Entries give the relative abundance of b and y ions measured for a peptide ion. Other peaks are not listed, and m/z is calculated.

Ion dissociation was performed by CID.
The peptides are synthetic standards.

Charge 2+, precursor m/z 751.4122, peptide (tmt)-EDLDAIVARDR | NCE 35
1327.706  26 <b10>
1212.679  1 <b9>
1143.612  2 <y10>
1028.585  7 <y9>
915.501  1 <y8>
886.472  1 <b6>
800.474  17 <y7>
773.388  1 <b5>
729.437  7 <y6>
702.351  100 <b4>
664.356  17 <b10++>
587.324  2 <b3>
572.309  4 <y10++>
514.796  2 <y9++>
474.240  15 <b2>
359.213  3 <b1>

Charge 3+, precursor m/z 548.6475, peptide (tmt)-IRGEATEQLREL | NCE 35
959.516  14 <y8>
888.479  14 <y7>
787.431  21 <y6>
756.457  7 <b5>
692.399  7 <b10++>
685.419  14 <b4>
658.388  64 <y5>
651.344  14 <y11++>
614.348  50 <b9++>
573.293  7 <y10++>
557.806  86 <b8++>
530.330  71 <y4>
499.355  29 <b2>
493.777  100 <b7++>
480.261  29 <y8++>
444.743  7 <y7++>
429.256  14 <b6++>
417.246  21 <y3>
378.732  14 <b5++>
343.254  50 <b1>
250.181  14 <b2++>

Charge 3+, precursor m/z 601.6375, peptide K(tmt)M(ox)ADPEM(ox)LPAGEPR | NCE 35
1177.579  2 <b8>
1112.541  6 <y10>
1064.495  1 <b7>
917.460  1 <b6>
886.445  6 <y8>
814.897  4 <b13++>
788.417  2 <b5>
766.370  18 <b12++>
739.410  8 <y7>
723.324  2 <y13++>
701.849  4 <b11++>
691.365  36 <b4>
673.338  6 <b10++>
649.806  4 <y12++>
637.820  3 <b9++>
626.326  49 <y6>
614.287  6 <y11++>
589.293  100 <b8++>
576.338  64 <b3>
556.774  78 <y10++>
532.751  17 <b7++>
529.273  8 <y5>
508.247  4 <y9++>
505.301  6 <b2>
459.234  14 <b6++>
458.236  5 <y4>
443.726  3 <y8++>
401.214  2 <y3>
370.208  2 <y7++>
346.186  15 <b4++>
313.666  13 <y6++>
288.672  2 <b3++>
272.172  16 <y2>
253.154  3 <b2++>
175.119  1 <y1>